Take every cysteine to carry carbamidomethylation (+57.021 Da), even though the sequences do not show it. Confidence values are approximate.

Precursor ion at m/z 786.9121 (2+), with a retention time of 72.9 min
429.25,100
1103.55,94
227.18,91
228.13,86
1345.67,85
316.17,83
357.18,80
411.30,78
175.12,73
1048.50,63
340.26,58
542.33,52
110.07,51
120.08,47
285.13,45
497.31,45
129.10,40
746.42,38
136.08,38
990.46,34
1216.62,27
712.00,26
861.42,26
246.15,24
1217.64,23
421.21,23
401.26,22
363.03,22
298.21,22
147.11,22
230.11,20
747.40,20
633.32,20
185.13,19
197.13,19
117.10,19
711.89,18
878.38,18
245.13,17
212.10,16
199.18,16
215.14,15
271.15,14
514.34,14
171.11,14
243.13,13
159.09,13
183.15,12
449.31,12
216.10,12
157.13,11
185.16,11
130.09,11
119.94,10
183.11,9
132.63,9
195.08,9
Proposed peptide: VQEIIEDLTEIDR [99%]
Monoisotopic mass: 1571.8043 Da | Error: +3.4 ppm | Matched intensity: 29% | Bond coverage: 8 of 12 | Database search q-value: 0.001 | Protein's organism: Apis mellifera
Peaks accounted for:
429.25,100 n/a
1103.55,94 y(9)
227.18,91 n/a
228.13,86 b(2)
1345.67,85 y(11)
316.17,83 n/a
357.18,80 b(3)
411.30,78 n/a
175.12,73 y(1)
1048.50,63 n/a
340.26,58 n/a
542.33,52 n/a
110.07,51 n/a
120.08,47 n/a
285.13,45 n/a
497.31,45 n/a
129.10,40 n/a
746.42,38 y(6)
136.08,38 n/a
990.46,34 y(8)
1216.62,27 y(10)
712.00,26 n/a
861.42,26 y(7)
246.15,24 n/a
1217.64,23 n/a
421.21,23 n/a
401.26,22 n/a
363.03,22 n/a
298.21,22 n/a
147.11,22 n/a
230.11,20 n/a
747.40,20 n/a
633.32,20 y(5)
185.13,19 n/a
197.13,19 n/a
117.10,19 n/a
711.89,18 n/a
878.38,18 n/a
245.13,17 n/a
212.10,16 n/a
199.18,16 n/a
215.14,15 n/a
271.15,14 n/a
514.34,14 n/a
171.11,14 n/a
243.13,13 n/a
159.09,13 n/a
183.15,12 n/a
449.31,12 n/a
216.10,12 n/a
157.13,11 n/a
185.16,11 n/a
130.09,11 n/a
119.94,10 n/a
183.11,9 n/a
132.63,9 n/a
195.08,9 n/a

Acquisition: The sample was obtained from Apis mellifera. The digestion used trypsin. Data were collected on Q Exactive.